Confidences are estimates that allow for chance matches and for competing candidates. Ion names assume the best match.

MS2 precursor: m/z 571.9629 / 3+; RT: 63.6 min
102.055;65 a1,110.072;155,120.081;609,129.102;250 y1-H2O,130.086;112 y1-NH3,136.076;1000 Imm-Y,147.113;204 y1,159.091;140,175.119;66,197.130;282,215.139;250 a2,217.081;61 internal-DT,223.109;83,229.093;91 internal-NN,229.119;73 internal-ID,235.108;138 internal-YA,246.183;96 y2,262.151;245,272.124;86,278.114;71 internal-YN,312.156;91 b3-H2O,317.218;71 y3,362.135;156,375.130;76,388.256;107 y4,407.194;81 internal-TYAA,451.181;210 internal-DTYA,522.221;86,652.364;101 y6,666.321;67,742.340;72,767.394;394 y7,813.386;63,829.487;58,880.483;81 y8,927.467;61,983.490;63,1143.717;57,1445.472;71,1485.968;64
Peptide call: ELSYNNLIDTYAAVK
Match confidence: almost certain, 99%
Monoisotopic mass: 1712.8621 Da | Error: +2.8 ppm | Intensity explained: 58% | Bond coverage: 7 of 14 | Measured neutral mass: 1712.867 Da | Residues the ladder does not order: E1-L7, T10-Y11

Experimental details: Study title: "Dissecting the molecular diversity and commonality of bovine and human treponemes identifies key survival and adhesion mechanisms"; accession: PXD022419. Sample details: material: cell pellet. Enzyme: trypsin. Instrument for these spectra: Q Exactive.